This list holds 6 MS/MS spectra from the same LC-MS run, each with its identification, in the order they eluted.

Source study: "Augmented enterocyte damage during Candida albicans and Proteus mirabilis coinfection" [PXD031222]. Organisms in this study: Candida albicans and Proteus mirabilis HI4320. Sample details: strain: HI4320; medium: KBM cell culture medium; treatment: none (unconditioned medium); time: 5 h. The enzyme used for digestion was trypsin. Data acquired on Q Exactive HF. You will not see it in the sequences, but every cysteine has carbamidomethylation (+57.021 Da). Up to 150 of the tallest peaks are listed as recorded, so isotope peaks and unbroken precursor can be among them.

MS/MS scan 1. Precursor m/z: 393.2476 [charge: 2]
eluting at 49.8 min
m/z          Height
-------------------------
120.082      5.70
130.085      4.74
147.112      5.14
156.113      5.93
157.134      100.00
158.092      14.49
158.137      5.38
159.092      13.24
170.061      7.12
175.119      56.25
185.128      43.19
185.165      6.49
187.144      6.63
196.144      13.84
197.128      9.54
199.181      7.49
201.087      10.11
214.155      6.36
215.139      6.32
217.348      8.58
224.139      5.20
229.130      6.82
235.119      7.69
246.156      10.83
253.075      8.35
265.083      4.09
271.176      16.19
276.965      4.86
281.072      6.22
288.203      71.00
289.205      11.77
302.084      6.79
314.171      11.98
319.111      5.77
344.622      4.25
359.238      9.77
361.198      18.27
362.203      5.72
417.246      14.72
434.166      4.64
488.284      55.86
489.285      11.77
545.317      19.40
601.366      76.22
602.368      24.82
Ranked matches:
1. ALLAEIR (prob. 0.99)
Elemental formula: C35H64N10O10
Calculated mass: 784.4807 Da
Organism: Proteus mirabilis
Residues the ladder does not order: A1-L2
Interpreted peaks:
* 175.119 = y1
* 288.203 = y2
* 417.246 = y3
* 488.284 = y4
* 601.366 = y5
* 185.128 = b2
* 158.092 = y1-NH3
* 271.176 = y2-NH3
* 157.134 = a2
* 201.087 = internal-AE
* 314.171 = internal-LAE
* 158.137 = a2 iso1
* 289.205 = y2 iso1
* 489.285 = y4 iso1
* 602.368 = y5 iso1

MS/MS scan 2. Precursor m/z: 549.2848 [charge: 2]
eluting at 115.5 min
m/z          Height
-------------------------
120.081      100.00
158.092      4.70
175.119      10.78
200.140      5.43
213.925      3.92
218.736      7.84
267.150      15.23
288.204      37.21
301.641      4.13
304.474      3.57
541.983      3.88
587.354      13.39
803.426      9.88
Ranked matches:
1. FFTDLADLR (prob. 0.99)
Elemental formula: C51H76N12O15
Calculated mass: 1096.5553 Da
Organism: Proteus mirabilis
Residues the ladder does not order: T3-D4, L5-D7
Interpreted peaks:
* 175.119 = y1
* 288.204 = y2
* 587.354 = y5
* 803.426 = y7
* 158.092 = y1-NH3
* 267.150 = a2
* 120.081 = Imm-F

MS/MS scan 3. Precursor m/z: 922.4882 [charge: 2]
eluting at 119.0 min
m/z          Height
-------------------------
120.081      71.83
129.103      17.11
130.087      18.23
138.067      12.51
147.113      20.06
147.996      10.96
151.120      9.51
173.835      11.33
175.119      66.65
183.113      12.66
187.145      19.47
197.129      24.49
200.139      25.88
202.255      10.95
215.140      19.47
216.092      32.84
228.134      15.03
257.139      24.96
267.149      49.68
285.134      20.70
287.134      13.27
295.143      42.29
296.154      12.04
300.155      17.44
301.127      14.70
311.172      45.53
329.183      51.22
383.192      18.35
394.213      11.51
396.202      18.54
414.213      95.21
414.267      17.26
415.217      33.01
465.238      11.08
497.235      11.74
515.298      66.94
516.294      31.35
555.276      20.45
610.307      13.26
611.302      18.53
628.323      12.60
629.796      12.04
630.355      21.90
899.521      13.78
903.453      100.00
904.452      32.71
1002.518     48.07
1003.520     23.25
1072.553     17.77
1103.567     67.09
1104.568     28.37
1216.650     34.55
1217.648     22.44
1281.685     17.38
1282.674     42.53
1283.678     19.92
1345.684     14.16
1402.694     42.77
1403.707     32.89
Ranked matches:
1. LTNLGELTVGSEVNIER (prob. 0.99)
Elemental formula: C78H134N22O29
Calculated mass: 1842.9687 Da
Organism: Proteus mirabilis
Residues the ladder does not order: L1-T2, G10-E12, V13-E16
Interpreted peaks:
* 175.119 = y1
* 630.355 = y5
* 903.453 = y8
* 1002.518 = y9
* 1103.567 = y10
* 1216.650 = y11
* 1345.684 = y12
* 1402.694 = y13
* 215.140 = b2
* 329.183 = b3
* 628.323 = b6
* 287.134 = y2-NH3
* 197.129 = b2-H2O
* 311.172 = b3-H2O
* 610.307 = b6-H2O
* 611.302 = b6-NH3
* 187.145 = a2
* 200.139 = internal-NL-CO
* 228.134 = internal-NL
* 300.155 = internal-LGE
* 904.452 = y8 iso1
* 1003.520 = y9 iso1
* 1104.568 = y10 iso1
* 1217.648 = y11 iso1
* 1403.707 = y13 iso1

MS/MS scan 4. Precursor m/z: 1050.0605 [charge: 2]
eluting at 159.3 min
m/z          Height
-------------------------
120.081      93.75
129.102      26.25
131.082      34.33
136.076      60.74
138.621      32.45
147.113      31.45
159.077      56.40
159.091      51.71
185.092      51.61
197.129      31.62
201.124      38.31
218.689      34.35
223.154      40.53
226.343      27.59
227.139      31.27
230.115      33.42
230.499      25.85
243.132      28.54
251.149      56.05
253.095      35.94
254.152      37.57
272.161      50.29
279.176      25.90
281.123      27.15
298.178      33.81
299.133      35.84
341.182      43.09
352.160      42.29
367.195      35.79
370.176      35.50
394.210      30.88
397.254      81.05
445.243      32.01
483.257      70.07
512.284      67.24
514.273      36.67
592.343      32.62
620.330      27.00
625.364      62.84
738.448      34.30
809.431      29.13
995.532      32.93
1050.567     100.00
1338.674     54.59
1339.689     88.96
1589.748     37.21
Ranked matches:
1. TGLSAAFLGNTAEQLIDHIK (prob. 0.90)
Elemental formula: C93H151N25O30
Calculated mass: 2098.1059 Da
Organism: Proteus mirabilis
Residues the ladder does not order: T1-G2, S4-Q14, H18-I19
Interpreted peaks:
* 147.113 = y1
* 397.254 = y3
* 512.284 = y4
* 625.364 = y5
* 738.448 = y6
* 159.077 = b2
* 272.161 = b3
* 129.102 = y1-H2O
* 254.152 = b3-H2O
* 341.182 = b4-H2O
* 483.257 = b6-H2O
* 131.082 = a2
* 230.115 = internal-SAA
* 120.081 = Imm-F

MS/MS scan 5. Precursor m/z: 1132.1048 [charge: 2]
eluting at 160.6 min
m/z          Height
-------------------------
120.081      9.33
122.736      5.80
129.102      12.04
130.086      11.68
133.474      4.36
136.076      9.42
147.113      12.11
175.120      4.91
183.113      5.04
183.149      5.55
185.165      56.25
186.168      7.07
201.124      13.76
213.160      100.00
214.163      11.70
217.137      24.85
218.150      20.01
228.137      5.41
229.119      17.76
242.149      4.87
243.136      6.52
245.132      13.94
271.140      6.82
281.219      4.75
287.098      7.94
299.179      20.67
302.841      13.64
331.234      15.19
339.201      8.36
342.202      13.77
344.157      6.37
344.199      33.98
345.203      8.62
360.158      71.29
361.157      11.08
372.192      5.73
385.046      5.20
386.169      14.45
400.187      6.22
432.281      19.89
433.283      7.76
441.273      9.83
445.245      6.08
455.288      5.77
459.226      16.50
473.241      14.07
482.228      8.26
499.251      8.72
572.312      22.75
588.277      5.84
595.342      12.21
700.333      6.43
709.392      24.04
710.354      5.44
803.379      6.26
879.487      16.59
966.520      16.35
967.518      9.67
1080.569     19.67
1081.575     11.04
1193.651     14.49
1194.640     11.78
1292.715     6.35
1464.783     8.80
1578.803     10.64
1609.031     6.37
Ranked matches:
1. LVMLDIDGNVINSGLNYTLAK (prob. 0.99)
Elemental formula: C100H167N25O32S
Calculated mass: 2262.1930 Da
Organism: Proteus mirabilis
Residues the ladder does not order: L1-V2, L4-D5, D7-N9, G14-L15
Interpreted peaks:
* 147.113 = y1
* 218.150 = y2
* 331.234 = y3
* 432.281 = y4
* 595.342 = y5
* 709.392 = y6
* 879.487 = y8
* 966.520 = y9
* 1080.569 = y10
* 1193.651 = y11
* 1292.715 = y12
* 1578.803 = y15
* 213.160 = b2
* 344.199 = b3
* 572.312 = b5
* 129.102 = y1-H2O
* 130.086 = y1-NH3
* 201.124 = y2-NH3
* 185.165 = a2
* 217.137 = internal-ML-CO
* 229.119 = internal-LD
* 245.132 = internal-ML
* 271.140 = internal-GNV
* 287.098 = internal-DGN
* 342.202 = internal-LDI
* 360.158 = internal-MLD
* 386.169 = internal-DGNV
* 459.226 = internal-VMLD
* 473.241 = internal-MLDI
* 136.076 = Imm-Y
* 186.168 = a2 iso1
* 214.163 = b2 iso1
* 345.203 = b3 iso1
* 433.283 = y4 iso1
* 967.518 = y9 iso1
* 1081.575 = y10 iso1

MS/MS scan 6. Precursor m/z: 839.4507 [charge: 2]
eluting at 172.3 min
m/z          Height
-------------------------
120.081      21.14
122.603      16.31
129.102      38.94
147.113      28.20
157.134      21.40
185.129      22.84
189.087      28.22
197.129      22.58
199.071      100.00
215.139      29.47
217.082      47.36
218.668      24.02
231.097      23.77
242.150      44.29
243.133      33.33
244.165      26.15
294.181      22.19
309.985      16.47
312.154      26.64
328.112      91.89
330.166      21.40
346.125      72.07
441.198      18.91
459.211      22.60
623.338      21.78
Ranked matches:
1. DTELEILQLSEIFK (prob. 0.90)
Elemental formula: C76H124N16O26
Calculated mass: 1676.8873 Da
Organism: Proteus mirabilis
Residues the ladder does not order: D1-T2, E5-L9, S10-I12
Interpreted peaks:
* 147.113 = y1
* 294.181 = y2
* 623.338 = y5
* 217.082 = b2
* 346.125 = b3
* 459.211 = b4
* 129.102 = y1-H2O
* 199.071 = b2-H2O
* 328.112 = b3-H2O
* 441.198 = b4-H2O
* 189.087 = a2
* 215.139 = internal-EL-CO
* 231.097 = internal-TE
* 242.150 = internal-LQ
* 243.133 = internal-EL
* 312.154 = internal-LSE-H2O
* 330.166 = internal-LSE
* 120.081 = Imm-F